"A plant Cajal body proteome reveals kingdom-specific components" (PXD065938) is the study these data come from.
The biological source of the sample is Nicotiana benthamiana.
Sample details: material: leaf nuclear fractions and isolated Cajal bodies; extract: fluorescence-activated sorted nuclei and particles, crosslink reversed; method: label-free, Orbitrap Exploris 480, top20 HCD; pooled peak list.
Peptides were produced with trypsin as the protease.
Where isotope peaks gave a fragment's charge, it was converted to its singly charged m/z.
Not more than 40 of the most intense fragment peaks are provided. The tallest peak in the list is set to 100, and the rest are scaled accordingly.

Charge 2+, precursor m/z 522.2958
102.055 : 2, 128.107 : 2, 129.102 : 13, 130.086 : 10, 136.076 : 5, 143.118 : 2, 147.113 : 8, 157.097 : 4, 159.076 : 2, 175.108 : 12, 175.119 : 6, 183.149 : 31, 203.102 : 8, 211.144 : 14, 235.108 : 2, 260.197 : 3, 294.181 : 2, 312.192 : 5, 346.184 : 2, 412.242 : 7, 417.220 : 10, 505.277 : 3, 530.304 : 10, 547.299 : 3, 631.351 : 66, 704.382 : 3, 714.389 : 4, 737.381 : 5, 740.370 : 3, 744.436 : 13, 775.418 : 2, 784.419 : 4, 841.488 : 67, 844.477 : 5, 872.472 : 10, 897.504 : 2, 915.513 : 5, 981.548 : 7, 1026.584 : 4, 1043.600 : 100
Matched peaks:
mz,ion
175.119,y1
346.184,y3
417.220,y4
530.304,y5
631.351,y6
744.436,y7
841.488,y8
203.102,b2
412.242,y8-H2O++
175.108,a2
183.149,int PI-CO
211.144,int PI
294.181,int TPI-H2O
312.192,int TPI
Call: TTPITIANGR
ID confidence: confident, 99%
Other candidates: none found
Chemical formula: C44H78N14O15 | Monoisotopic mass: 1042.5771 Da | Precursor error: -0.1 ppm | Explained intensity: 55% | Bonds covered: 7 of 9 | Measured neutral mass: 1042.577 Da